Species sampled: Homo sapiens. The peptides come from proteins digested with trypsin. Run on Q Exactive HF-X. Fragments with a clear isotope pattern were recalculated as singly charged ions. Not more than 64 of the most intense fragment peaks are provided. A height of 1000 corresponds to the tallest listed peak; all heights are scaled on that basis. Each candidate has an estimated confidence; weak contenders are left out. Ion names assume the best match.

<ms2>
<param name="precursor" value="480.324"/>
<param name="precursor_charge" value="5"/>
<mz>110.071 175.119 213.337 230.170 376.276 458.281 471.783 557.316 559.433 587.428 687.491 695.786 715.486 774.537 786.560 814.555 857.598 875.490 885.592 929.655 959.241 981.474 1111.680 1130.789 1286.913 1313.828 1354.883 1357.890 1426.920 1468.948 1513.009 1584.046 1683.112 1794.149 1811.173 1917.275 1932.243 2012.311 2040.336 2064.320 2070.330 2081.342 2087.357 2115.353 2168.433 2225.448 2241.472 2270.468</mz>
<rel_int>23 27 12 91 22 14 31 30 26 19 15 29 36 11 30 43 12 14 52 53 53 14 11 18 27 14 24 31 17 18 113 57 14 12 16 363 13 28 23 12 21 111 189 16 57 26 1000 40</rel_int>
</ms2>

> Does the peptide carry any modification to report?
Yes, this peptide has a TMT 6/10/11-plex tag on the N-terminus, a TMT 6/10/11-plex tag on K1, a TMT 6/10/11-plex tag on K7, a TMT 6/10/11-plex tag on K10 and a TMT 6/10/11-plex tag on K11.

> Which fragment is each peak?
y1 +K[TMT6plex] at 376.28 | y4 +PVK[TMT6plex] at 929.66 | y5 +K[TMT6plex] at 1286.91 | y7 +PE at 1513.01 | y8 +A at 1584.05 | y9 +V at 1683.11 | y10 +Q at 1811.17 | b1 +[TMT6plex]-K[TMT6plex] at 587.43 | b2 +Q at 715.49 | b3 +V at 814.56 | b4 +A at 885.59 | b6 +PE at 1111.68 | b7 +K[TMT6plex] at 1468.95 | y10-NH3 at 1794.15 | a1 at 559.43 | a2 at 687.49 | a3 at 786.56 | a4 at 857.60 | whole tag at 230.17

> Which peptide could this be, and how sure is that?
[TMT6plex]-K[TMT6plex]QVAPEK[TMT6plex]PVK[TMT6plex]K[TMT6plex], very strong

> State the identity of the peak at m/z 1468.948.
The peak at m/z 1468.948 belongs to b7, i.e. the first 7 residues (KQVAPEK), charge 1+.

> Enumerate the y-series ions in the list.
y1, y4, y5, y7, y8, y9 and y10.

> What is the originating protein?
Activated RNA polymerase II transcriptional coactivator p15 (SUB1, P53999), residues 29 to 39.

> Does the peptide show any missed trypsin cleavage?
2 left uncut: after K1 and K10.